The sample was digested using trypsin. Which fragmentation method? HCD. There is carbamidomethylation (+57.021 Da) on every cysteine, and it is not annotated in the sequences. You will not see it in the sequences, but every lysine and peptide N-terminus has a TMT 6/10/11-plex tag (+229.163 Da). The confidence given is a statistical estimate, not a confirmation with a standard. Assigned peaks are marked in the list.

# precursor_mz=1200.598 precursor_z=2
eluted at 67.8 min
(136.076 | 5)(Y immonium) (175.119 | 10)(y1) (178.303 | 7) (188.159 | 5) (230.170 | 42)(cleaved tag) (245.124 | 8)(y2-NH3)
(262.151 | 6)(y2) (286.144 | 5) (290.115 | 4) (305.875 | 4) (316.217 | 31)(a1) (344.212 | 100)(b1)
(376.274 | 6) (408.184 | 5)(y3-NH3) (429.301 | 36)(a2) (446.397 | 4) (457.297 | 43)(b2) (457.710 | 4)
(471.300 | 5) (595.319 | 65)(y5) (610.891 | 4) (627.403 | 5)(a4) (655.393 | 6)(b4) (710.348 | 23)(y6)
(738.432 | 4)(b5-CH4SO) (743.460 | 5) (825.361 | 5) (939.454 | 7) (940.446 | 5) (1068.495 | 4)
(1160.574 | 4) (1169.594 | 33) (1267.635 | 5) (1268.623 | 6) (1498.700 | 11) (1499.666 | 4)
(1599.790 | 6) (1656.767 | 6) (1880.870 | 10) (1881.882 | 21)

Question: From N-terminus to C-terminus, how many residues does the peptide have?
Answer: Length: 19 residues.

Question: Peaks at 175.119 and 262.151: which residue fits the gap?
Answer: Gap of 87.032 observed, consistent with residue mass 87.032 for serine (S).

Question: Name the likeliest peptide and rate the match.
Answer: NLPTM[Oxidation]TTESLEIDDGLYSR (prob. 0.99)

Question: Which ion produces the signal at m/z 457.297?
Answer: The peak at m/z 457.297 is assigned to b2, which represents the first 2 residues (NL), charge 1+.

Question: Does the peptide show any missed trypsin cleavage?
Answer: No missed cleavages.